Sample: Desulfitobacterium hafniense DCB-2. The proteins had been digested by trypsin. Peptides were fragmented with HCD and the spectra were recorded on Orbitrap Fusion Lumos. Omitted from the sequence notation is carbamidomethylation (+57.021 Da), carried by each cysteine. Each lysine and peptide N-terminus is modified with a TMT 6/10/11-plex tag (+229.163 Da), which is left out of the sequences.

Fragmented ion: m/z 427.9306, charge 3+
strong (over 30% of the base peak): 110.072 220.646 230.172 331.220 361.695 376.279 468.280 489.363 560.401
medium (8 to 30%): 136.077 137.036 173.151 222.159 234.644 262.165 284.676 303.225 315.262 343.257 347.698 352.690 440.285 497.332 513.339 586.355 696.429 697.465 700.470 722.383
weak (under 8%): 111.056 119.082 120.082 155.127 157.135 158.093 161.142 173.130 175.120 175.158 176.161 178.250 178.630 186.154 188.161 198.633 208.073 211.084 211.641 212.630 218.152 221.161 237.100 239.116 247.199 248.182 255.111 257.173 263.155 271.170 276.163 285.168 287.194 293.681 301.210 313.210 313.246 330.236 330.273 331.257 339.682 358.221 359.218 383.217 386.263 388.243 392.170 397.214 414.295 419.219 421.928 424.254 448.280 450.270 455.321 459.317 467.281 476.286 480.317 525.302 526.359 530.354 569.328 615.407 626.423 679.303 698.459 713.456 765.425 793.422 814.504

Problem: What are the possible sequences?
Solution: THTH[Oxidation]ALK 90%

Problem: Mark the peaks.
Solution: imm. H = 110.072, cleaved tag = 230.172, b2²⁺ = 234.644, internal TH[Oxidation]-H2O = 237.100, internal HT = 239.116, internal TH[Oxidation] = 255.111, b3-H2O²⁺ = 276.163, b3²⁺ = 285.168, a1 = 303.225, b1 = 331.220, b4-H2O²⁺ = 352.690, b4²⁺ = 361.695, y1 = 376.279, internal HTH[Oxidation] = 392.170, b5²⁺ = 397.214, prec-H2O³⁺ = 421.928, a2 = 440.285, b2-H2O = 450.270, y6-H2O²⁺ = 467.281, b2 = 468.280, y6²⁺ = 476.286, y2 = 489.363, y3 = 560.401, b3 = 569.328, y4-NH3 = 696.429, y4 = 713.456, b4 = 722.383, a5 = 765.425, b5 = 793.422, y5 = 814.504

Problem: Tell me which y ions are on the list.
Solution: y1, y2, y3, y4, y5 and y6.

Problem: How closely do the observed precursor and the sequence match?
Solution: Expected m/z 427.9275; deviation +7.2 ppm.

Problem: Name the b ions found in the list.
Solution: b1, b2, b3, b4 and b5.

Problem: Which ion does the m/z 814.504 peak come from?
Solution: m/z 814.504 is identified as y5, representing the last 5 residues (THALK), charge 1+.